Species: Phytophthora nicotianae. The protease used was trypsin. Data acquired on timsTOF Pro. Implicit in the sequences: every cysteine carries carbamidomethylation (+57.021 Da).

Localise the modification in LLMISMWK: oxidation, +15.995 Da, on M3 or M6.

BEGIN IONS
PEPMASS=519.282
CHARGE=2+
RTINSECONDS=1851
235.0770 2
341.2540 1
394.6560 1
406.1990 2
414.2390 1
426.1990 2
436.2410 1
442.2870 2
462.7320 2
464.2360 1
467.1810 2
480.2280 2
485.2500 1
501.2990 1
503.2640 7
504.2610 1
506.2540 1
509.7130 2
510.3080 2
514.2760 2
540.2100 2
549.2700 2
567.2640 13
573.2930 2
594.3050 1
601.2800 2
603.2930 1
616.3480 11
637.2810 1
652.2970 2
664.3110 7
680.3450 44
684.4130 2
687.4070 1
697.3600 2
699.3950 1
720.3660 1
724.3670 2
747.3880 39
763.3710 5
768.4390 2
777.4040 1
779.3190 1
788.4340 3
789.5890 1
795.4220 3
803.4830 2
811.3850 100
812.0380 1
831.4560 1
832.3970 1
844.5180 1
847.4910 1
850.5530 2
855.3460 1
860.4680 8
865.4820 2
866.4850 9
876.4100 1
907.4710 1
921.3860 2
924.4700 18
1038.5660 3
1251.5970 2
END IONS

Site assignment: M6 (LLMISM(+15.99)WK). When tested against y3 at 480.2280, y4 at 567.2640 and y5 at 680.3450, the placement at M6 holds and the placement at M3 does not.

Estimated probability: 99%
Fragment matches: 235.0770 (internal-SM(+15.99)), 406.1990 (y6++), 480.2280 (y3), 503.2640 (y4-CH4SO), 567.2640 (y4), 616.3480 (y5-CH4SO), 680.3450 (y5), 747.3880 (y6-CH4SO), 811.3850 (y6), 860.4680 (y7-CH4SO), 924.4700 (y7)